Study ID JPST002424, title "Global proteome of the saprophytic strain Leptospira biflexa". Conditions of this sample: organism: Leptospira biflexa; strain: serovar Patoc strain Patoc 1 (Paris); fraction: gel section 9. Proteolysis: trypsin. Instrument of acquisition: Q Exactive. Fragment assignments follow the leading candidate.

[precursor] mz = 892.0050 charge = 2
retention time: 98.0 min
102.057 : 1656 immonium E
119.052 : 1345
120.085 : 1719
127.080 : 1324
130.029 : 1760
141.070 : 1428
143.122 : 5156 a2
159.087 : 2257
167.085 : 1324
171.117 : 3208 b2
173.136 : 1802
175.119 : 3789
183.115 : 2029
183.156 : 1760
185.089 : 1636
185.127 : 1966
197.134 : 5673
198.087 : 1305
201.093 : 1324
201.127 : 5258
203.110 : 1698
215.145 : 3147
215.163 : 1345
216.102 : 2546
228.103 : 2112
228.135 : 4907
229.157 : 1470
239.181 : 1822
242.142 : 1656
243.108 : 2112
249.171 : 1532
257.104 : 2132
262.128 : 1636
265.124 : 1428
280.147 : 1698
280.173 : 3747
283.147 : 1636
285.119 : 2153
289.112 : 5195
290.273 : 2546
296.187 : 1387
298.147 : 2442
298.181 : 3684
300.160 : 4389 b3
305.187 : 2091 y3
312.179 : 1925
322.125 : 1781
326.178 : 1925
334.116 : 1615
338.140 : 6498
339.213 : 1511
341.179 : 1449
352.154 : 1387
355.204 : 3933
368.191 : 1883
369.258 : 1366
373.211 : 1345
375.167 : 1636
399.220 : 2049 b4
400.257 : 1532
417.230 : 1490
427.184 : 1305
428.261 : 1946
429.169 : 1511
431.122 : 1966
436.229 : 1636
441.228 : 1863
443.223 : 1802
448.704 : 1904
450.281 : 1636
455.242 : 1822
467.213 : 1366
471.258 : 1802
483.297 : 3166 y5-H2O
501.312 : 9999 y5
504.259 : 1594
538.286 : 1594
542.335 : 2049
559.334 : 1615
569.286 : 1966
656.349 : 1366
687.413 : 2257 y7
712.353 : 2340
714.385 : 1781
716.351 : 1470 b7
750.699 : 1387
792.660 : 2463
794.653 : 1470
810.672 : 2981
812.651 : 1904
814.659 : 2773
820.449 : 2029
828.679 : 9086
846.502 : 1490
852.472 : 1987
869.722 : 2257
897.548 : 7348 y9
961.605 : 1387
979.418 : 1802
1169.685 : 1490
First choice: GLEVTDTGIPISVPVGTK
Reliability: 0.90
Mods: none; Calculated mass: 1781.9775 Da; Intensity explained: 18%; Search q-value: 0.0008; Measured neutral mass: 1781.995 Da; Order not fixed by the main ion series: G1-L2, T5-T7, G8-I9, P10-I11, S12-V13, P14-V15, G16-K18